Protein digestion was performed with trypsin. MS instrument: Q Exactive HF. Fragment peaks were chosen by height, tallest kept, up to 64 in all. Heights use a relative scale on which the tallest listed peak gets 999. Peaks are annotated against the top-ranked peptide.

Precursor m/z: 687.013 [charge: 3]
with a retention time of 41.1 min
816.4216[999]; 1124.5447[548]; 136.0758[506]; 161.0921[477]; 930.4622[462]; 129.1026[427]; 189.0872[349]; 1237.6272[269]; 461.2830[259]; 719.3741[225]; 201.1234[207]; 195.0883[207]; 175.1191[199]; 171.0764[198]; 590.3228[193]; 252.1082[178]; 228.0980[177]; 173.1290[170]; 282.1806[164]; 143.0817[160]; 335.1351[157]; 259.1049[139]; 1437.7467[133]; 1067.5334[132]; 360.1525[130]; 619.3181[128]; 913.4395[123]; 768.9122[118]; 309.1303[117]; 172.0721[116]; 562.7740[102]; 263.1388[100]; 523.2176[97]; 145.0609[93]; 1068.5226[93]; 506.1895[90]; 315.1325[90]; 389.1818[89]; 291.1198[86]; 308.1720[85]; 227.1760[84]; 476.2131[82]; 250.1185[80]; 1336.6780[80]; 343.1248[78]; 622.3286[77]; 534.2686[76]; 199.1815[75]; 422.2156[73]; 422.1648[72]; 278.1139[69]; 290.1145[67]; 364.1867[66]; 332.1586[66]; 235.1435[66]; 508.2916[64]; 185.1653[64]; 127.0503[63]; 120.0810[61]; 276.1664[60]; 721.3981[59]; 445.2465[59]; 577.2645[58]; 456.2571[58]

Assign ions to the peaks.
816.42	y7
1124.54	y10
136.08	Imm-Y
161.09	a2
930.46	y8
189.09	b2
1237.63	y11
461.28	y4
719.37	y6
201.12	internal VT
195.09	internal GH
175.12	y1
171.08	b2-H2O
590.32	y5
252.11	internal HN
228.10	b3-H2O
173.13	internal VT-CO
335.14	internal GNY
259.10	internal SGN
1437.75	y13
1067.53	y9
360.15	b4
619.32	y11(2+)
913.44	y8-NH3
768.91	y14(2+)
309.13	internal GHN
172.07	internal GN
562.77	y10(2+)
263.14	internal YV
523.22	b5
145.06	internal SG
506.19	b5-NH3
308.17	internal IGH
250.12	internal NY-CO
343.12	b4-NH3
534.27	y9(2+)
422.22	internal IGHN
422.16	internal SGNY
278.11	internal NY
364.19	internal YVT
332.16	a4
235.14	internal YV-CO
127.05	internal SG-H2O
276.17	y2

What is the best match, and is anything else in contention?
1) TSGNYVTVIGHNPEEGKTR (firm, 99%)

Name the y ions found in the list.
y1, y2, y4, y5, y6, y7, y8, y9, y10, y11, y13 and y14.